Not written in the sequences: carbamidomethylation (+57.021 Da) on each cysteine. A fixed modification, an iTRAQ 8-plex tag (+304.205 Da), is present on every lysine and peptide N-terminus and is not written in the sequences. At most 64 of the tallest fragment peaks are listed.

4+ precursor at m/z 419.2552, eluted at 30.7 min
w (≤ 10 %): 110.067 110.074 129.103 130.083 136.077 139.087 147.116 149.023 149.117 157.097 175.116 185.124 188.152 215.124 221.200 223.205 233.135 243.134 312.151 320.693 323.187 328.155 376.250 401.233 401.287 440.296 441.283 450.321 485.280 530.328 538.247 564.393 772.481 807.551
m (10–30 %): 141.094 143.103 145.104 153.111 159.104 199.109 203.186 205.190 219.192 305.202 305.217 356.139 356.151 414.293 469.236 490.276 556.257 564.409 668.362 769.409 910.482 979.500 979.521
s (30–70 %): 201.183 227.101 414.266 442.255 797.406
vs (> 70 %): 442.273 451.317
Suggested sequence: HPEELSLLK, confident
Modifications: only the fixed ones | Calculated mass: 1672.9973 Da | Error: -3.4 ppm | Protein: PH domain-containing protein (FERMT2, A0ABI7WSG6) | Position in protein: 134-142 | Observed mass: 1672.992 Da | Order not shown by the fragments: P2-E3, S6-L7
Peak assignments: 110.074 (imm H) | 442.273 (b_1) | 451.317 (y_1) | 556.257 (internal-PEELS) | 564.409 (y_2) | 668.362 (b_3) | 769.409 (a_4) | 797.406 (b_4) | 910.482 (b_5) | 979.521 (b_6-H2O)

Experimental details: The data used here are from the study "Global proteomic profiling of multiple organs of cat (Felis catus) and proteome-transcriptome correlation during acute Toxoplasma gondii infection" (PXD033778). Taxon: Felis catus. The sample was digested using trypsin. The instrument was TripleTOF 5600.